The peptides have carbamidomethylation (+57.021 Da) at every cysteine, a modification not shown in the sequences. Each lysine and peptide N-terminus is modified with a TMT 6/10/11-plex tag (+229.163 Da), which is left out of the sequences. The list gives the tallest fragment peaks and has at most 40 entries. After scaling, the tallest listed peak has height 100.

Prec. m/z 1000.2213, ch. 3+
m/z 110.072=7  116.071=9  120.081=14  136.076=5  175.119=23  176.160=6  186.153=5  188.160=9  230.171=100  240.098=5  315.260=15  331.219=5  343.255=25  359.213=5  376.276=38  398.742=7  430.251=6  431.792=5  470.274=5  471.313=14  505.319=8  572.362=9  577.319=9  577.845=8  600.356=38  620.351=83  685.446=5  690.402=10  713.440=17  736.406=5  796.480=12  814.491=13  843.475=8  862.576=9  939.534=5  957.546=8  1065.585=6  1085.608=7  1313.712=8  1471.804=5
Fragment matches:
m/z 136.076: Y immonium
m/z 230.171: cleaved tag
m/z 315.260: a1
m/z 343.255: b1
m/z 376.276: y1
m/z 431.792: y3^2
m/z 471.313: b2
m/z 505.319: y2
m/z 572.362: a3
m/z 577.845: y5^2
m/z 600.356: b3
m/z 685.446: a4
m/z 713.440: b4
m/z 736.406: y8^2
m/z 796.480: b5-H2O
m/z 814.491: b5
m/z 843.475: y10^2
m/z 862.576: y3
m/z 939.534: b6-H2O
m/z 957.546: b6
m/z 1085.608: b7
m/z 1313.712: b9
m/z 1471.804: y8
Candidate sequences:
* IQEITE(me)QLDITTSEYEKEK [strong, 90%]
Modifications: methylation on E6 | Chemical formula: C124[13C]12H223N26[15N]3O45 | Monoisotopic mass: 2997.6366 Da | Error: +1.8 ppm | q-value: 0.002 | Source protein: 60 kDa heat shock protein, mitochondrial (Hspd1, P63038) | Taxon: Mus musculus | Order not fixed by the main ion series: L8-D9, I10-T11, T12-E14, Y15-E16

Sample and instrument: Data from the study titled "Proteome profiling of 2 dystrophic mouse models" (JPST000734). The analysed material came from Mus musculus. Sample conditions: strain: C57BL/6 background; material: tibialis anterior muscle; health: mixed: healthy and Duchenne muscular dystrophy models; multiplexed genotypes: wild type, mdx, mdx52 (3 mice each); fraction: IEF fraction 36. Protease used: trypsin. MS instrument: Q Exactive | fragmentation: HCD.